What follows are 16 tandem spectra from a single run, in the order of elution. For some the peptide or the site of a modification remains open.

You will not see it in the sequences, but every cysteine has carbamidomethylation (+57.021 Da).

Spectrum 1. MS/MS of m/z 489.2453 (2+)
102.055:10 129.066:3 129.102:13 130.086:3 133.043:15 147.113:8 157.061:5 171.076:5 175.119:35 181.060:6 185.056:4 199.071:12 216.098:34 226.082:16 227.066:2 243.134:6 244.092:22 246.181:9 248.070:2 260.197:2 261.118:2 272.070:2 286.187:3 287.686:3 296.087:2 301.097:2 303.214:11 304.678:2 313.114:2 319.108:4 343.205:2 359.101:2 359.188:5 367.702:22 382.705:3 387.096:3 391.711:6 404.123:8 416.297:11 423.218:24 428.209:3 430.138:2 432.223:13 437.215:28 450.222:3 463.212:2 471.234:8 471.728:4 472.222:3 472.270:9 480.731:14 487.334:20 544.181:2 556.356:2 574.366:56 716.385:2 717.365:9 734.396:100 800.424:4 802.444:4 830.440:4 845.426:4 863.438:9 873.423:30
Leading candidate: NECSAIKR, 99%
Theoretical neutral mass: 976.4760 Da
Fragment annotation:
m/z 102.055: imm(E)
m/z 133.043: imm(C(cam))
m/z 175.119: y1
m/z 216.098: a2
m/z 226.082: b2-H2O
m/z 227.066: b2-NH3
m/z 244.092: b2
m/z 248.070: internal CS
m/z 286.187: y2-NH3
m/z 287.686: y5++
m/z 301.097: internal CSA-H2O
m/z 303.214: y2
m/z 319.108: internal CSA
m/z 359.188: y6-NH3++
m/z 367.702: y6++
m/z 387.096: b3-NH3
m/z 404.123: b3
m/z 416.297: y3
m/z 423.218: y7-H2O++
m/z 432.223: y7++
m/z 480.731: p-NH3++
m/z 487.334: y4
m/z 544.181: b5-H2O
m/z 556.356: y5-H2O
m/z 574.366: y5
m/z 716.385: y6-H2O
m/z 717.365: y6-NH3
m/z 734.396: y6
m/z 845.426: y7-H2O
m/z 863.438: y7

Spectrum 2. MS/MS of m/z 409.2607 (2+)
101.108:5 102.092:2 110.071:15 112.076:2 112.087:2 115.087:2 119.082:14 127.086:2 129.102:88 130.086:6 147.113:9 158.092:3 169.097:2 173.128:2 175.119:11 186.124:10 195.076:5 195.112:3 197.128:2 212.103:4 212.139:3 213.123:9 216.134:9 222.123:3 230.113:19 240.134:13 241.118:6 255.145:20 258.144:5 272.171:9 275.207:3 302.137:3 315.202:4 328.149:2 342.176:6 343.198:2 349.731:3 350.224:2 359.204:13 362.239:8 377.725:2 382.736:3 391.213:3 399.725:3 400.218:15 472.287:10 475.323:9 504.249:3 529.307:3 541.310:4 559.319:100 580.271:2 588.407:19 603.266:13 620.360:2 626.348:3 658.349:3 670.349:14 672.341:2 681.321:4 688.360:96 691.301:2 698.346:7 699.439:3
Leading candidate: TQIISKK, 90%
Theoretical neutral mass: 816.5069 Da
Fragment annotation:
m/z 101.108: imm(K)
m/z 129.102: y1-H2O
m/z 130.086: y1-NH3
m/z 147.113: y1
m/z 212.103: b2-H2O
m/z 230.113: b2
m/z 275.207: y2
m/z 315.202: a3
m/z 343.198: b3
m/z 349.731: y6-H2O++
m/z 350.224: y6-NH3++
m/z 362.239: y3
m/z 475.323: y4
m/z 588.407: y5
m/z 699.439: y6-NH3

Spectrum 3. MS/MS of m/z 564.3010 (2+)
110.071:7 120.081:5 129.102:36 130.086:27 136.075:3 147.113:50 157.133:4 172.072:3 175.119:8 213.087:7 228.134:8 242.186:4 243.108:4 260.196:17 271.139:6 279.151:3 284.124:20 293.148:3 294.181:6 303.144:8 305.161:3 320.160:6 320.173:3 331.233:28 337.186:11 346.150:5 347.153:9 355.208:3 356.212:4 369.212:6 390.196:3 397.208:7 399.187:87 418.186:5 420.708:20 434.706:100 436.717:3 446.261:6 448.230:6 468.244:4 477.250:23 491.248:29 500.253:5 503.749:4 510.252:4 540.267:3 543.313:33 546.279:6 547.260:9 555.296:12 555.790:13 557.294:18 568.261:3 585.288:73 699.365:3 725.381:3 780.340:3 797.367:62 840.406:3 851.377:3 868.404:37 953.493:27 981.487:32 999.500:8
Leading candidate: YRQHPDALK, 99%
Theoretical neutral mass: 1126.5883 Da
Fragment annotation:
m/z 110.071: imm(H)
m/z 129.102: y1-H2O
m/z 130.086: y1-NH3
m/z 136.075: imm(Y)
m/z 147.113: y1
m/z 213.087: internal PD
m/z 242.186: y2-H2O
m/z 260.196: y2
m/z 284.124: internal PDA
m/z 293.148: b4++
m/z 303.144: b2-NH3
m/z 320.173: b2
m/z 331.233: y3
m/z 397.208: internal PDAL
m/z 399.187: b6++
m/z 434.706: b7++
m/z 446.261: y4
m/z 448.230: b3
m/z 491.248: b8++
m/z 543.313: y5
m/z 555.296: p-H2O++
m/z 555.790: p-NH3++
m/z 557.294: a4
m/z 568.261: b4-NH3
m/z 585.288: b4
m/z 780.340: b6-NH3
m/z 797.367: b6
m/z 840.406: a7
m/z 851.377: b7-NH3
m/z 868.404: b7
m/z 953.493: a8
m/z 981.487: b8

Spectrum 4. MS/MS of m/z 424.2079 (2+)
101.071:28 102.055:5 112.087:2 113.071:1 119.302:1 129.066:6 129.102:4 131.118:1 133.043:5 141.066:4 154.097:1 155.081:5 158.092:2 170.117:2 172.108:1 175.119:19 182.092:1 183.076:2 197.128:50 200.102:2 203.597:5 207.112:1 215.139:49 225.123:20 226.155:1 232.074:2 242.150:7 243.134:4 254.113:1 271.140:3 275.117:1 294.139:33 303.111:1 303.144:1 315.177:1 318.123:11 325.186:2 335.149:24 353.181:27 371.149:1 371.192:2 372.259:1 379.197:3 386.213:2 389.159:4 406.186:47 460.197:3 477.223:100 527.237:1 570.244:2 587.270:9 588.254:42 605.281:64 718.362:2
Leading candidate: ELQAACR, 99%
Theoretical neutral mass: 846.4018 Da
Fragment annotation:
m/z 101.071: imm(Q)
m/z 102.055: a1
m/z 112.087: imm(R-NH3)
m/z 133.043: imm(C(cam))
m/z 158.092: y1-NH3
m/z 172.108: internal QA-CO
m/z 175.119: y1
m/z 200.102: internal QA
m/z 215.139: a2
m/z 225.123: b2-H2O
m/z 232.074: internal AC
m/z 242.150: internal LQ
m/z 243.134: b2
m/z 271.140: internal QAA
m/z 303.111: internal AAC
m/z 303.144: y5++
m/z 318.123: y2-NH3
m/z 335.149: y2
m/z 353.181: b3-H2O
m/z 371.192: b3
m/z 389.159: y3-NH3
m/z 406.186: y3
m/z 460.197: y4-NH3
m/z 477.223: y4
m/z 588.254: y5-NH3
m/z 605.281: y5
m/z 718.362: y6

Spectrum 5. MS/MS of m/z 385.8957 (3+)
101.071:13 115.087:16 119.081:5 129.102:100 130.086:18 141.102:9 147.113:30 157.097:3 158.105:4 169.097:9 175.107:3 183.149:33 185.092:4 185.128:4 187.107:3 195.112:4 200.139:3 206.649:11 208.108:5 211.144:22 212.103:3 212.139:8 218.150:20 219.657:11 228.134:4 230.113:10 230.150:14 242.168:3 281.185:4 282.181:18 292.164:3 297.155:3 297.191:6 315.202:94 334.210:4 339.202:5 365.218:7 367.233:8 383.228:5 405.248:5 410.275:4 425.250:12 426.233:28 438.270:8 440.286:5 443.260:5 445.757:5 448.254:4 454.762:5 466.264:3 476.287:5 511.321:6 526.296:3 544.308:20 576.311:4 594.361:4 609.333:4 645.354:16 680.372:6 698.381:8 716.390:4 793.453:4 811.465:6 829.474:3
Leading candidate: TKPLATTQPAK, 99%
Theoretical neutral mass: 1154.6659 Da
Fragment annotation:
m/z 101.071: imm(Q)
m/z 129.102: y1-H2O
m/z 130.086: y1-NH3
m/z 141.102: internal PA-CO
m/z 147.113: y1
m/z 158.105: y3++
m/z 169.097: internal PA
m/z 183.149: internal PL-CO
m/z 185.128: internal LA
m/z 200.139: y2-H2O
m/z 211.144: internal PL
m/z 212.103: internal TQ-H2O
m/z 212.139: b2-H2O
m/z 218.150: y2
m/z 230.113: internal TQ
m/z 230.150: b2
m/z 282.181: internal PLA
m/z 297.155: internal QPA
m/z 297.191: y3-H2O
m/z 315.202: y3
m/z 383.228: internal PLAT
m/z 410.275: internal KPLA
m/z 425.250: y4-H2O
m/z 426.233: y4-NH3
m/z 440.286: b4
m/z 443.260: y4
m/z 454.762: y9-H2O++
m/z 511.321: b5
m/z 526.296: y5-H2O
m/z 544.308: y5
m/z 594.361: b6-H2O
m/z 645.354: y6
m/z 698.381: y7-H2O
m/z 716.390: y7
m/z 811.465: y8-H2O
m/z 829.474: y8

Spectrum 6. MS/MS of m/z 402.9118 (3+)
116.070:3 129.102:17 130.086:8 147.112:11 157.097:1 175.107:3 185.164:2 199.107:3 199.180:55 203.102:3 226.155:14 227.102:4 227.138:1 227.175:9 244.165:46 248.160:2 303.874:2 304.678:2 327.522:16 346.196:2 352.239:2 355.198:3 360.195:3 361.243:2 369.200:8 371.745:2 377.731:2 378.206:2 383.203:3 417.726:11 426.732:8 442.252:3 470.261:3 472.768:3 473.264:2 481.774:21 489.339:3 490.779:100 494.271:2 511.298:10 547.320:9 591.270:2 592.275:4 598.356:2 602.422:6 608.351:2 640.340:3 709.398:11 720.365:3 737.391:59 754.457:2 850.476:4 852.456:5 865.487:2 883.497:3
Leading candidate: LLPERKPEPK, 99%
Theoretical neutral mass: 1205.7132 Da
Fragment annotation:
m/z 129.102: y1-H2O
m/z 130.086: y1-NH3
m/z 147.112: y1
m/z 199.107: internal PE-CO
m/z 199.180: a2
m/z 226.155: y2-H2O
m/z 227.102: internal PE
m/z 227.138: y2-NH3
m/z 227.175: b2
m/z 244.165: y2
m/z 327.522: y8+++
m/z 355.198: y3-H2O
m/z 377.731: y6++
m/z 383.203: internal PER
m/z 442.252: y7++
m/z 470.261: y4
m/z 481.774: y8-H2O++
m/z 490.779: y8++
m/z 511.298: internal PERK
m/z 547.320: y9++
m/z 598.356: y5
m/z 608.351: internal PERKP
m/z 737.391: internal PERKPE
m/z 754.457: y6
m/z 865.487: y7-H2O
m/z 883.497: y7

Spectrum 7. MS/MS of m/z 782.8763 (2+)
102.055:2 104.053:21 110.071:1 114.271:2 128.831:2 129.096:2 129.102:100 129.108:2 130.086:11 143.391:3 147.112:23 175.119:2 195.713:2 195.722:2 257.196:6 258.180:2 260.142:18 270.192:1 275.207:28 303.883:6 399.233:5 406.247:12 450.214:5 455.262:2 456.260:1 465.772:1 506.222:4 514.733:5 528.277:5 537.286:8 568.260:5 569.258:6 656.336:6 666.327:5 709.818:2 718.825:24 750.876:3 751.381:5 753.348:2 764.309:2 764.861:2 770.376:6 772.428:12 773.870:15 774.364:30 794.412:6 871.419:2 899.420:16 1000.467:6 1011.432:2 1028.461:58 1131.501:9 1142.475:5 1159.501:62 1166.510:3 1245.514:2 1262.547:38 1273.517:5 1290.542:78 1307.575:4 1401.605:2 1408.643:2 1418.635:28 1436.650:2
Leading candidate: RLEEQNEEMMKK, 99%
Theoretical neutral mass: 1563.7385 Da
Fragment annotation:
m/z 102.055: imm(E)
m/z 104.053: imm(M)
m/z 129.102: y1-H2O
m/z 130.086: y1-NH3
m/z 147.112: y1
m/z 257.196: y2-H2O
m/z 258.180: y2-NH3
m/z 260.142: internal MK
m/z 270.192: b2
m/z 275.207: y2
m/z 399.233: b3
m/z 406.247: y3
m/z 450.214: b7++
m/z 506.222: b8-NH3++
m/z 514.733: b8++
m/z 528.277: b4
m/z 537.286: y4
m/z 656.336: b5
m/z 666.327: y5
m/z 709.818: b11++
m/z 753.348: b6-NH3
m/z 770.376: b6
m/z 773.870: p-H2O++
m/z 774.364: p-NH3++
m/z 871.419: a7
m/z 899.420: b7
m/z 1000.467: a8
m/z 1011.432: b8-NH3
m/z 1028.461: b8
m/z 1131.501: a9
m/z 1142.475: b9-NH3
m/z 1159.501: b9
m/z 1166.510: y9
m/z 1262.547: a10
m/z 1273.517: b10-NH3
m/z 1290.542: b10
m/z 1401.605: b11-NH3
m/z 1408.643: y11
m/z 1418.635: b11

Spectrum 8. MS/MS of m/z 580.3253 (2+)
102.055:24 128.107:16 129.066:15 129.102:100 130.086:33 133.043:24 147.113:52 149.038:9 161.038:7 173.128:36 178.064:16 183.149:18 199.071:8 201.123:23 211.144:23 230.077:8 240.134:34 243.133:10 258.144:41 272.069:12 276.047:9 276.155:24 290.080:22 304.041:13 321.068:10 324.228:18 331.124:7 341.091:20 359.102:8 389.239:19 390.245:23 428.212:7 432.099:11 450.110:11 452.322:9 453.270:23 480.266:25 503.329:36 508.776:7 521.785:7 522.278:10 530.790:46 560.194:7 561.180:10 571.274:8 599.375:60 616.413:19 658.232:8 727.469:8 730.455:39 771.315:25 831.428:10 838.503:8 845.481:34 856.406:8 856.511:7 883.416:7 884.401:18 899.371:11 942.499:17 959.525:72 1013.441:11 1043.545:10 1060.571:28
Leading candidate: VTNDNLLSRK, 99%
Theoretical neutral mass: 1158.6357 Da
Fragment annotation:
m/z 129.102: y1-H2O
m/z 130.086: y1-NH3
m/z 147.113: y1
m/z 173.128: a2
m/z 201.123: b2
m/z 331.124: internal TND
m/z 390.245: y3
m/z 480.266: y8++
m/z 503.329: y4
m/z 521.785: y9-H2O++
m/z 522.278: y9-NH3++
m/z 530.790: y9++
m/z 616.413: y5
m/z 730.455: y6
m/z 845.481: y7
m/z 942.499: y8-NH3
m/z 959.525: y8
m/z 1043.545: y9-NH3
m/z 1060.571: y9

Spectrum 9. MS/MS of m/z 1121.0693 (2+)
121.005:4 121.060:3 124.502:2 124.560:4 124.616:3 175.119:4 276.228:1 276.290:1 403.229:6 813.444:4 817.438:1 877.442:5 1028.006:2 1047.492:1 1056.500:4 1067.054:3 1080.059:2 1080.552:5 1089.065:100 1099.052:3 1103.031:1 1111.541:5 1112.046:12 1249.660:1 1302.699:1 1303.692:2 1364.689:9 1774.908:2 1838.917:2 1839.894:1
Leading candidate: TKHRLQNEIEDLM[Oxidation]VDVER, 60%
Fragment annotation:
m/z 175.119: y1
m/z 403.229: y3
m/z 813.444: y7-CH4SO
m/z 877.442: y7
m/z 1089.065: p-CH4SO++
m/z 1249.660: b10
m/z 1364.689: b11
m/z 1774.908: b15-CH4SO
m/z 1838.917: b15

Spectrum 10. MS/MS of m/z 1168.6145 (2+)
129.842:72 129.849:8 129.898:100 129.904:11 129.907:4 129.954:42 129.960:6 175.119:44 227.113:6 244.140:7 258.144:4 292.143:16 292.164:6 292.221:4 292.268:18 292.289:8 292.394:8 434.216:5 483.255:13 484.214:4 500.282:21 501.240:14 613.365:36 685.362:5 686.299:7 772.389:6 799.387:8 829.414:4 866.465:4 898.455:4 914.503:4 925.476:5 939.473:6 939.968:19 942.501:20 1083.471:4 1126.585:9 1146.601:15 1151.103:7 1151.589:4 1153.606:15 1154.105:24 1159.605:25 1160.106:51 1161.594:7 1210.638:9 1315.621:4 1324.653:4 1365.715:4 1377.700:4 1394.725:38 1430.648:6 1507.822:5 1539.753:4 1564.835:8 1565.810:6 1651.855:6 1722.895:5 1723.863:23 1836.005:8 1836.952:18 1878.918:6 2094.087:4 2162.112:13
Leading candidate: SRQELASGLPSPAATQELPVER, 99%
Theoretical neutral mass: 2335.2132 Da
Fragment annotation:
m/z 175.119: y1
m/z 227.113: b2-NH3
m/z 244.140: b2
m/z 258.144: internal SGL
m/z 483.255: y4-NH3
m/z 484.214: b4-NH3
m/z 500.282: y4
m/z 501.240: b4
m/z 613.365: y5
m/z 685.362: b6
m/z 772.389: b7
m/z 829.414: b8
m/z 914.503: a9
m/z 925.476: b9-NH3
m/z 942.501: b9
m/z 1126.585: b11
m/z 1159.605: p-H2O++
m/z 1160.106: p-NH3++
m/z 1210.638: y11
m/z 1365.715: b14
m/z 1377.700: y13-NH3
m/z 1394.725: y13
m/z 1507.822: y14
m/z 1564.835: y15
m/z 1651.855: y16
m/z 1722.895: y17
m/z 1723.863: b17
m/z 1836.005: y18
m/z 1836.952: b18
m/z 2162.112: b21
Likely also present: GFMTNGADIDECKVIHDVCR, charge 2, m/z 1169.03; its peaks: y3 434.216, y5 686.299, y6 799.387, y7 898.455, y10 1315.621, y11 1430.648

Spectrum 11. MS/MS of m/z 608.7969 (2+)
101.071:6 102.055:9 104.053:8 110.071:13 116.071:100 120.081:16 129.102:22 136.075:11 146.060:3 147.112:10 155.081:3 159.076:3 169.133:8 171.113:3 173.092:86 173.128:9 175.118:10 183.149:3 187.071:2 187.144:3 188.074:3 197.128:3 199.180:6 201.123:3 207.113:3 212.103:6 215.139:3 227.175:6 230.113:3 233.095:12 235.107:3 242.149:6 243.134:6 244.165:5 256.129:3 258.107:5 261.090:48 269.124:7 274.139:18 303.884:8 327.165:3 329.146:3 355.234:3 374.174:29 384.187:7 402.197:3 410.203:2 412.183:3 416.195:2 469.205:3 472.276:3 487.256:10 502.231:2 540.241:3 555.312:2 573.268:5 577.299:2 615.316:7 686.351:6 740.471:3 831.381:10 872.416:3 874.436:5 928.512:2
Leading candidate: MELLQAEGATGP, 99%
Theoretical neutral mass: 1215.5805 Da
Fragment annotation:
m/z 101.071: imm(Q)
m/z 102.055: imm(E)
m/z 104.053: imm(M)
m/z 116.071: y1
m/z 155.081: y2-H2O
m/z 159.076: internal TG
m/z 173.092: y2
m/z 187.071: internal EG
m/z 199.180: internal LL-CO
m/z 212.103: internal GAT-H2O
m/z 215.139: internal EL-CO
m/z 227.175: internal LL
m/z 230.113: internal GAT
m/z 233.095: a2
m/z 242.149: internal LQ
m/z 243.134: internal EL
m/z 256.129: y3-H2O
m/z 258.107: internal AEG
m/z 261.090: b2
m/z 274.139: y3
m/z 327.165: y4-H2O
m/z 329.146: internal QAE
m/z 355.234: internal LLQ
m/z 374.174: b3
m/z 384.187: y5-H2O
m/z 402.197: y5
m/z 487.256: b4
m/z 615.316: b5
m/z 686.351: b6
m/z 872.416: b8

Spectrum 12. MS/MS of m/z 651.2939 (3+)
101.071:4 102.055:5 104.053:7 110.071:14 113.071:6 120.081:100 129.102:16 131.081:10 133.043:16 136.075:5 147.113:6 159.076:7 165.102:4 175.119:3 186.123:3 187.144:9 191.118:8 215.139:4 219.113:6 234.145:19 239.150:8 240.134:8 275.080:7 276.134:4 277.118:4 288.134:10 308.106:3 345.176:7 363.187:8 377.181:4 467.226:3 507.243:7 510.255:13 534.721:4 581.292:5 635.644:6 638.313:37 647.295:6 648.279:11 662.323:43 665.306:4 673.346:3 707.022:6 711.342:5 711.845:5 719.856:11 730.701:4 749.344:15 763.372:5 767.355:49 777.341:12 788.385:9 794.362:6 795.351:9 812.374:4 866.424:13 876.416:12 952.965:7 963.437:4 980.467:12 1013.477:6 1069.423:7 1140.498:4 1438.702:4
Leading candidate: QKYGGMFCNVEGAFESK, 99%
Theoretical neutral mass: 1950.8604 Da
Fragment annotation:
m/z 101.071: a1
m/z 102.055: imm(E)
m/z 104.053: imm(M)
m/z 120.081: b2-H2O++
m/z 129.102: y1-H2O
m/z 133.043: imm(C(cam))
m/z 136.075: imm(Y)
m/z 147.113: y1
m/z 191.118: internal AF-CO
m/z 219.113: internal AF
m/z 234.145: y2
m/z 239.150: b2-H2O
m/z 240.134: b2-NH3
m/z 275.080: internal CN
m/z 276.134: internal GAF
m/z 277.118: internal FE
m/z 308.106: internal FC
m/z 345.176: y3-H2O
m/z 363.187: y3
m/z 510.255: y4
m/z 534.721: b9-H2O++
m/z 581.292: y5
m/z 638.313: y6
m/z 647.295: b6-H2O
m/z 648.279: b6-NH3
m/z 665.306: b6
m/z 749.344: y7-H2O
m/z 767.355: y7
m/z 794.362: b7-H2O
m/z 795.351: b14++
m/z 812.374: b7
m/z 866.424: y8
m/z 963.437: y9-NH3
m/z 980.467: y9
m/z 1069.423: b9-NH3
m/z 1140.498: y10

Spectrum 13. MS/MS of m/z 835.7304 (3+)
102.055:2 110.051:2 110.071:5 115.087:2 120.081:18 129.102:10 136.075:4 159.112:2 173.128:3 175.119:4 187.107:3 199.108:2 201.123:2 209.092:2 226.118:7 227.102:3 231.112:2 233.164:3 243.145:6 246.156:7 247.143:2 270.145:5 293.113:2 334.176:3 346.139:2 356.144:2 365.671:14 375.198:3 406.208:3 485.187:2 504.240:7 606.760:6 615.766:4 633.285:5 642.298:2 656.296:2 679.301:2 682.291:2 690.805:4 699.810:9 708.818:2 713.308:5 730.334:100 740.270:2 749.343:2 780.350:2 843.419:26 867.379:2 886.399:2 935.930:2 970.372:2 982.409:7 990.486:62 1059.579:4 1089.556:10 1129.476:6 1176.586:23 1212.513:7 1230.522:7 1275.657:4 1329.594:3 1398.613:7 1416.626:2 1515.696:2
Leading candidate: NKYGSETSDFTVSVFIPEEEAR, 99%
Theoretical neutral mass: 2504.1707 Da
Fragment annotation:
m/z 102.055: imm(E)
m/z 120.081: imm(F)
m/z 136.075: imm(Y)
m/z 159.112: internal VS-CO
m/z 173.128: internal TV-CO
m/z 175.119: y1
m/z 187.107: internal VS
m/z 199.108: internal PE-CO
m/z 201.123: internal TV
m/z 209.092: internal PE-H2O
m/z 226.118: b2-NH3
m/z 227.102: internal PE
m/z 243.145: b2
m/z 246.156: y2
m/z 247.143: internal VF
m/z 334.176: internal SVF
m/z 356.144: internal PEE
m/z 365.671: y6++
m/z 375.198: y3
m/z 406.208: b3
m/z 485.187: internal PEEE
m/z 504.240: y4
m/z 606.760: b11-H2O++
m/z 615.766: b11++
m/z 633.285: y5
m/z 656.296: b12-H2O++
m/z 679.301: b6
m/z 699.810: b13-H2O++
m/z 708.818: b13++
m/z 713.308: y6-NH3
m/z 730.334: y6
m/z 749.343: b14-H2O++
m/z 780.350: b7
m/z 843.419: y7
m/z 867.379: b8
m/z 982.409: b9
m/z 990.486: y8
m/z 1089.556: y9
m/z 1129.476: b10
m/z 1176.586: y10
m/z 1212.513: b11-H2O
m/z 1230.522: b11
m/z 1275.657: y11
m/z 1329.594: b12
m/z 1398.613: b13-H2O
m/z 1416.626: b13
m/z 1515.696: b14

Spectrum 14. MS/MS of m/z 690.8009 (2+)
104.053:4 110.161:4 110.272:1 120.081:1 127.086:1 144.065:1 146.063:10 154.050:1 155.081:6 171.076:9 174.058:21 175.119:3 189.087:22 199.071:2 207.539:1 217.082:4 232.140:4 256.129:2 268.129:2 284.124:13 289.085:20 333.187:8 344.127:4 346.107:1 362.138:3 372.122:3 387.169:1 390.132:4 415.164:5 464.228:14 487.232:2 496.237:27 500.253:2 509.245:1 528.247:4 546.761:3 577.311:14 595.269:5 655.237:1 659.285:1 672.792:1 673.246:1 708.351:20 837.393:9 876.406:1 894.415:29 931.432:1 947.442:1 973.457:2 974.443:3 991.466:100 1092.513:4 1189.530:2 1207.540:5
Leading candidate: [Acetyl]-MDTPGEMLMTGR, 99%
Theoretical neutral mass: 1379.5883 Da
Fragment annotation:
m/z 104.053: imm(M)
m/z 127.086: internal PG-CO
m/z 146.063: a1
m/z 155.081: internal PG
m/z 174.058: b1
m/z 175.119: y1
m/z 189.087: internal DT-CO
m/z 199.071: internal DT-H2O
m/z 217.082: internal DT
m/z 232.140: y2
m/z 256.129: internal TPG
m/z 284.124: internal PGE
m/z 289.085: b2
m/z 333.187: y3
m/z 362.138: a3
m/z 372.122: b3-H2O
m/z 390.132: b3
m/z 415.164: internal PGEM
m/z 464.228: y4
m/z 487.232: y9-H2O++
m/z 496.237: y9++
m/z 528.247: internal PGEML
m/z 546.761: y10++
m/z 577.311: y5
m/z 595.269: y11-H2O++
m/z 655.237: b6-H2O
m/z 659.285: internal PGEMLM
m/z 673.246: b6
m/z 708.351: y6
m/z 837.393: y7
m/z 876.406: y8-H2O
m/z 894.415: y8
m/z 973.457: y9-H2O
m/z 974.443: y9-NH3
m/z 991.466: y9
m/z 1092.513: y10
m/z 1189.530: y11-H2O
m/z 1207.540: y11

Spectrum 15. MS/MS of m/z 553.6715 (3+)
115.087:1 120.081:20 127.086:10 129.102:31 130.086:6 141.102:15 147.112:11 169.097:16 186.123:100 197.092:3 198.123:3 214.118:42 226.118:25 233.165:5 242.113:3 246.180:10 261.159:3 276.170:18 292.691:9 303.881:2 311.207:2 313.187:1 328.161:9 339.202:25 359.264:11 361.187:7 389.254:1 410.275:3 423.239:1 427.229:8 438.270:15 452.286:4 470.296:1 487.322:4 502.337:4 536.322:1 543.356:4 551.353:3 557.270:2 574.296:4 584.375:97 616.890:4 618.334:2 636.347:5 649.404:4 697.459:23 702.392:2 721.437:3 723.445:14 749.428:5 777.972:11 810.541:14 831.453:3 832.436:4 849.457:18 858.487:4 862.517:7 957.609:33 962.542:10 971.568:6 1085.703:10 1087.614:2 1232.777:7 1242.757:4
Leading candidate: NVNVFKFIIPQIVK, 99%
Theoretical neutral mass: 1657.9919 Da
Fragment annotation:
m/z 120.081: imm(F)
m/z 129.102: y1-H2O
m/z 130.086: y1-NH3
m/z 147.112: y1
m/z 186.123: a2
m/z 197.092: b2-NH3
m/z 198.123: internal PQ-CO
m/z 214.118: b2
m/z 226.118: internal PQ
m/z 233.165: internal FI-CO
m/z 246.180: y2
m/z 261.159: internal FI
m/z 276.170: internal FK
m/z 292.691: y5++
m/z 313.187: internal VNV
m/z 328.161: b3
m/z 339.202: internal IPQ
m/z 359.264: y3
m/z 361.187: internal NVF
m/z 389.254: internal KFI
m/z 423.239: internal FKF
m/z 427.229: b4
m/z 438.270: internal PQIV
m/z 452.286: internal IIPQ
m/z 470.296: y4-NH3
m/z 487.322: y4
m/z 502.337: internal KFII
m/z 536.322: internal FKFI
m/z 543.356: y9++
m/z 557.270: b5-NH3
m/z 574.296: b5
m/z 584.375: y5
m/z 616.890: y10++
m/z 697.459: y6
m/z 702.392: b6
m/z 723.445: y12++
m/z 810.541: y7
m/z 831.453: b7-H2O
m/z 832.436: b7-NH3
m/z 849.457: b7
m/z 957.609: y8
m/z 962.542: b8
m/z 1085.703: y9
m/z 1232.777: y10

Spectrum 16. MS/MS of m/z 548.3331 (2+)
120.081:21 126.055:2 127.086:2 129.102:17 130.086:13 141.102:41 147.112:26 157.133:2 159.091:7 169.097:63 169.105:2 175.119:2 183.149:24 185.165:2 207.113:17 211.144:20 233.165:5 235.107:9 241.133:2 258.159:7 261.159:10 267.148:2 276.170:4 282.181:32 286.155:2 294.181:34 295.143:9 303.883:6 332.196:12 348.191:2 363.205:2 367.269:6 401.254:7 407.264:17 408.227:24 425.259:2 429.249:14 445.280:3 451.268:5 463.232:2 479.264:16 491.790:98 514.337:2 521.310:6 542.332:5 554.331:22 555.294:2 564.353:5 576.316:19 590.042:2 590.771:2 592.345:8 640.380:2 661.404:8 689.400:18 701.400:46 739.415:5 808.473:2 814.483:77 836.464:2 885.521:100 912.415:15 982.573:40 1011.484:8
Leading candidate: LPAIFFLFK, 50% or LPALFFLFK, 50%
I/L variants: identical fragment masses.
Fragment annotation, assuming the first:
m/z 120.081: imm(F)
m/z 129.102: y1-H2O
m/z 130.086: y1-NH3
m/z 141.102: internal PA-CO
m/z 147.112: y1
m/z 169.097: internal PA
m/z 183.149: a2
m/z 211.144: b2
m/z 233.165: internal IF-CO
m/z 261.159: internal IF
m/z 267.148: internal FF-CO
m/z 276.170: y2-H2O
m/z 282.181: b3
m/z 294.181: y2
m/z 295.143: internal FF
m/z 332.196: internal AIF
m/z 407.264: y3
m/z 408.227: internal IFF
m/z 429.249: internal PAIF
m/z 479.264: internal AIFF
m/z 491.790: y8++
m/z 514.337: a5
m/z 521.310: internal IFFL
m/z 542.332: b5
m/z 554.331: y4
m/z 555.294: internal FFLF
m/z 576.316: internal PAIFF
m/z 661.404: a6
m/z 689.400: b6
m/z 701.400: y5
m/z 814.483: y6
m/z 885.521: y7
m/z 982.573: y8
Likely also present: SFLVWVNEEDHLR, charge 3, m/z 548.61; its peaks: y1 175.119, b2 235.107, b3 348.191, y3 425.259, y7 912.415, y8 1011.484

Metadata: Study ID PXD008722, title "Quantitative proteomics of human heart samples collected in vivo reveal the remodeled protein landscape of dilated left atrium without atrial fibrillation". Species: Homo sapiens. Conditions of this sample: material: right atrium biopsy; clinical group: mitral valve regurgitation; fraction: 8. Enzyme: trypsin. Acquisition: HCD on Q Exactive.